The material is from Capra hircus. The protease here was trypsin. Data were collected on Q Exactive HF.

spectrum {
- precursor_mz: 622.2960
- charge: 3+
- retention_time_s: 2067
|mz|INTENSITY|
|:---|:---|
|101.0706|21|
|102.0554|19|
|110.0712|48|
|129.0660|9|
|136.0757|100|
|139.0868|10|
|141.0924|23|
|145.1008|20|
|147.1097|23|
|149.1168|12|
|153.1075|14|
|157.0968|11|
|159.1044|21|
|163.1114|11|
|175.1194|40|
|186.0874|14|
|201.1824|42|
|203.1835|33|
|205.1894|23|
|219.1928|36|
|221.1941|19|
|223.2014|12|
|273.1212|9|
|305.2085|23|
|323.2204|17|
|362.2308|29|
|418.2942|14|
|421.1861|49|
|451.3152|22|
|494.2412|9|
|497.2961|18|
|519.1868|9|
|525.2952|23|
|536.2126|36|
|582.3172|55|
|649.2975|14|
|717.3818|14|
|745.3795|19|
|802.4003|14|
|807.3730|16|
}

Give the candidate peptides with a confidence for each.
(itraq8)-GYGYGQGAGTLN(deam)MDR (99%)

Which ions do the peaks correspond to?
101.0706 imm(Q); 129.0660 internal-GA; 136.0757 imm(Y); 175.1194 y1; 186.0874 internal-GQ; 273.1212 y2-NH3; 362.2308 b1; 421.1861 y3; 497.2961 a2; 519.1868 y4-NH3; 525.2952 b2; 536.2126 y4; 582.3172 b3; 649.2975 y5; 717.3818 a4; 745.3795 b4; 802.4003 b5; 807.3730 y7

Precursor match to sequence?
Theoretical m/z = 622.2982, thus error = -3.6 ppm.

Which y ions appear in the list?
y1, y3, y4, y5 and y7.